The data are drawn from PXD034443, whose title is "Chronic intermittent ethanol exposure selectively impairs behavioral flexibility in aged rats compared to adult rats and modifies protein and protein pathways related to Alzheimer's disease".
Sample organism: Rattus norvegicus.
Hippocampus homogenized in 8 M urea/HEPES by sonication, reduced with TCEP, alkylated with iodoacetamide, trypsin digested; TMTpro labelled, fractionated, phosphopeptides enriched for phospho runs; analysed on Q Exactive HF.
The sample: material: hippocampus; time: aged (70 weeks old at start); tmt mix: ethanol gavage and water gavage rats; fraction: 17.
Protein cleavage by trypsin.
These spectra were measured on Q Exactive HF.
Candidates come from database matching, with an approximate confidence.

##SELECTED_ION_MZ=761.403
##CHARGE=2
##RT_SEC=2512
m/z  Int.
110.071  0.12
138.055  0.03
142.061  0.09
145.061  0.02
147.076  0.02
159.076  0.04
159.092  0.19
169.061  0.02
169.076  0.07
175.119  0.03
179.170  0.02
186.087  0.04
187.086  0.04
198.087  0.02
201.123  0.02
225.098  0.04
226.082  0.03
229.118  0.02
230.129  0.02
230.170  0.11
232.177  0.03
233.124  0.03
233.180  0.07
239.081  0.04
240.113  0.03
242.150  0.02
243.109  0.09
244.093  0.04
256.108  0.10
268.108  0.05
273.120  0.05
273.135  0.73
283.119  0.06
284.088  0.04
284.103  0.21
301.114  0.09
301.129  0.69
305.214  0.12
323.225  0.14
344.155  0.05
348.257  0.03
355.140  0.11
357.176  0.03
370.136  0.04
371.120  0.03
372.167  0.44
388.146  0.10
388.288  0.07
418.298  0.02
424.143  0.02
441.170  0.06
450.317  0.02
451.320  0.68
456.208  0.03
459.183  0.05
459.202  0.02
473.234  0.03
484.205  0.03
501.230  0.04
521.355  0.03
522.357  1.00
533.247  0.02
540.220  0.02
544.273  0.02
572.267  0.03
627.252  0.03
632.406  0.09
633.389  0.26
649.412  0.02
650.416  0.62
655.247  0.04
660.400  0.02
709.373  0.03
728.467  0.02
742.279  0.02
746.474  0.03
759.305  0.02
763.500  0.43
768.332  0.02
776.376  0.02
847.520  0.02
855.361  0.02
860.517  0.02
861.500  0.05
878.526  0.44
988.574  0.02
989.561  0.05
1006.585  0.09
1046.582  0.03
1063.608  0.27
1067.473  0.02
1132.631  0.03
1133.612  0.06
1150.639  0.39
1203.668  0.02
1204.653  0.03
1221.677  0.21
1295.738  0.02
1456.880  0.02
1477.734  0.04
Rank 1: NWASGQDLQAK[TMTpro]
Probability: 0.99
Runners-up: none in contention
Calculated mass: 1520.7908 Da
Matched intensity: 79%
Cleavages seen: 9 of 10
Protein's organism: Rattus norvegicus
Observed mass: 1520.791 Da
Order taken from the database: N1-W2
Annotation:
mz,ion
451.320,y1 +K[TMTpro]
522.357,y2 +A
650.416,y3 +Q
763.500,y4 +L
878.526,y5 +D
1006.585,y6 +Q
1063.608,y7 +G
1150.639,y8 +S
1221.677,y9 +A
301.129,b2 +NW
372.167,b3 +A
459.202,b4 +S
759.305,b7 +GQD
632.406,y3-H2O
633.389,y3-NH3
746.474,y4-NH3
860.517,y5-H2O
861.500,y5-NH3
988.574,y6-H2O
989.561,y6-NH3
1046.582,y7-NH3
1132.631,y8-H2O
1133.612,y8-NH3
1203.668,y9-H2O
1204.653,y9-NH3
283.119,b2-H2O
284.103,b2-NH3
355.140,b3-NH3
627.252,b6-NH3
742.279,b7-NH3
855.361,b8-NH3
273.135,a2
145.061,int. SG
159.076,int. AS
186.087,int. GQ
201.123,int. DL-CO
229.118,int. DL
242.150,int. LQ
244.093,int. QD
273.120,int. SGQ
301.114,int. GQD
344.155,int. ASGQ
357.176,int. QDL
388.146,int. SGQD
159.092,imm. W
305.214,intact tag